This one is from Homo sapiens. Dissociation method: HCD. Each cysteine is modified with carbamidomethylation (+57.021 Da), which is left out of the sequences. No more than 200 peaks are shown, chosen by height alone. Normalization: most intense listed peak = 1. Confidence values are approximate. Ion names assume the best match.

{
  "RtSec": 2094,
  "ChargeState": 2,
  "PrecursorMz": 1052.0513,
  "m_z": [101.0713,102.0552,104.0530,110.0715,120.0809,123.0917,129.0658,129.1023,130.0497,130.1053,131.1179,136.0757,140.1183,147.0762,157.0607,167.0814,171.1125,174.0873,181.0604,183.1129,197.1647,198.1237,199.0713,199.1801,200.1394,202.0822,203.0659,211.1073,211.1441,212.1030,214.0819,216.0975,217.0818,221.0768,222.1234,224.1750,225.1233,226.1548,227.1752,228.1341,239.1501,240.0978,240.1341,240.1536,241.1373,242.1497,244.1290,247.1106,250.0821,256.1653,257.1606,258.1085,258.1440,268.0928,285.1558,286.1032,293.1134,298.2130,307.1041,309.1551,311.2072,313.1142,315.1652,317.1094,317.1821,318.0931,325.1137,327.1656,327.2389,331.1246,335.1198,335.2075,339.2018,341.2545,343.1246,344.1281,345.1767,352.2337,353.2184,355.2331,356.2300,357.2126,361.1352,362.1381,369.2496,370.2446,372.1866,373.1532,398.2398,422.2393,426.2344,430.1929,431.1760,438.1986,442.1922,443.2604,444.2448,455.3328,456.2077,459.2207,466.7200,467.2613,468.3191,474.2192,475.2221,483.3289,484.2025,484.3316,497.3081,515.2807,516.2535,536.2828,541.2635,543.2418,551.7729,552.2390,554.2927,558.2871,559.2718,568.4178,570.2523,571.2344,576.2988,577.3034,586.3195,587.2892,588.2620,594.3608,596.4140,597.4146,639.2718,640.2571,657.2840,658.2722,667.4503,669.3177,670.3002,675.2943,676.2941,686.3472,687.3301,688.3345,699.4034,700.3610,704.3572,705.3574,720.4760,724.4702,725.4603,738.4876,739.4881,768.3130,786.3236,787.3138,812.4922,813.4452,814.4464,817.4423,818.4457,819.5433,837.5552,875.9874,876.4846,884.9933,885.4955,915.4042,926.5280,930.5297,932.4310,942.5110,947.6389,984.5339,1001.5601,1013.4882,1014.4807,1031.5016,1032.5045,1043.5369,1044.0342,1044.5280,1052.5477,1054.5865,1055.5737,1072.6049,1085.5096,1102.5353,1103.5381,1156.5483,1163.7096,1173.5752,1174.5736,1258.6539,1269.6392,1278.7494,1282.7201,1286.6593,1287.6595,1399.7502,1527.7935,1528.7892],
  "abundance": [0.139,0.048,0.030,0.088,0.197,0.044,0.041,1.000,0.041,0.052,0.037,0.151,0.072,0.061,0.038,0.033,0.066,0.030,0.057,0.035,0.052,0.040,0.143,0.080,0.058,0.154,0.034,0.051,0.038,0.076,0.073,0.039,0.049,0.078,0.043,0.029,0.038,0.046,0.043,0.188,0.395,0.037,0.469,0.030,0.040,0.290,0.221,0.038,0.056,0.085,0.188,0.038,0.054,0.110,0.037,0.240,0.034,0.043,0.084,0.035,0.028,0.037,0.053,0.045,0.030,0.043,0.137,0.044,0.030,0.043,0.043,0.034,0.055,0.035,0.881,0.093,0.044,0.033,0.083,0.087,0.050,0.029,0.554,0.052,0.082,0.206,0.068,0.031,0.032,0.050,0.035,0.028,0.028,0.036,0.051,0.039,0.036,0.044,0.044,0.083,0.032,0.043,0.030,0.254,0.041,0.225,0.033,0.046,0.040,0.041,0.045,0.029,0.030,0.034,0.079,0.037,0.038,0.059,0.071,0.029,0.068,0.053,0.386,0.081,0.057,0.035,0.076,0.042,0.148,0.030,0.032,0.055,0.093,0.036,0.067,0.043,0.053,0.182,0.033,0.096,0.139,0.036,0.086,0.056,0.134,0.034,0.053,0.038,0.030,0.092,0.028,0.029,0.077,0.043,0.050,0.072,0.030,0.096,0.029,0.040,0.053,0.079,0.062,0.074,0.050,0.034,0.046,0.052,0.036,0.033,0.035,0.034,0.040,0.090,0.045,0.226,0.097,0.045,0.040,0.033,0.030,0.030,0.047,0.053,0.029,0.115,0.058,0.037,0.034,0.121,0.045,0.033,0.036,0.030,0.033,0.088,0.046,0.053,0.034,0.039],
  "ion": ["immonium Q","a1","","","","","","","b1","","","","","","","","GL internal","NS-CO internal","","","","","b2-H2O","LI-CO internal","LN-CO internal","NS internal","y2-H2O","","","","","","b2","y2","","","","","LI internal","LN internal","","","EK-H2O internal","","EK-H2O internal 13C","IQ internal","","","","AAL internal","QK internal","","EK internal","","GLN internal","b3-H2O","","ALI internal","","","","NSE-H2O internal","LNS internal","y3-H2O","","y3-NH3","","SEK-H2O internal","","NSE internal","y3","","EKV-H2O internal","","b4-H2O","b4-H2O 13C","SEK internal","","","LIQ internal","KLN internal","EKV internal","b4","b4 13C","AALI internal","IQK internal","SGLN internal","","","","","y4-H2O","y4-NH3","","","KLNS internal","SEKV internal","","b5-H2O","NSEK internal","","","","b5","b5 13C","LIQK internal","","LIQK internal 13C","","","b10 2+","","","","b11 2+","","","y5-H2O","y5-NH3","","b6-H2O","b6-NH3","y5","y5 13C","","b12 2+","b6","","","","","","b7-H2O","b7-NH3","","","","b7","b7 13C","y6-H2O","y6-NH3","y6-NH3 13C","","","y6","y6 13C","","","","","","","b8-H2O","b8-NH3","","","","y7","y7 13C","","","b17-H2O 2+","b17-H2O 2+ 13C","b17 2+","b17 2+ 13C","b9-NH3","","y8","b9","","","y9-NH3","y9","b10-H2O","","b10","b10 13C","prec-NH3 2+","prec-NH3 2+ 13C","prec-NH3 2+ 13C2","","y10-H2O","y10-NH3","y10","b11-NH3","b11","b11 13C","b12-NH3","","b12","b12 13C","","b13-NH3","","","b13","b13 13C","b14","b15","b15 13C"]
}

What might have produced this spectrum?
(ac)-SSSGLNSEKVAALIQKLNSD (99%)